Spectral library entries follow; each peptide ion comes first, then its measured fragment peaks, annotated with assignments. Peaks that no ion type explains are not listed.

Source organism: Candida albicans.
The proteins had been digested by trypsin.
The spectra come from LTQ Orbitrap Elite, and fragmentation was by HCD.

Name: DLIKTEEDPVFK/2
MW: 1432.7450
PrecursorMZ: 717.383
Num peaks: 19
120.082 31 imm F
129.103 100 y1-18
130.087 15 y1-17
147.114 31 y1
201.124 49 a2
229.119 53 b2
276.172 7 y2-18
294.183 56 y2
342.204 15 b3
344.200 7 int. PVF
459.230 12 int. DPVF
490.305 57 y4
546.785 10 y9(2+)
571.351 5 b5
863.414 8 y7
944.462 21 b8
964.467 29 y8
1092.564 17 y9
1140.589 5 b10
Certainty: 99%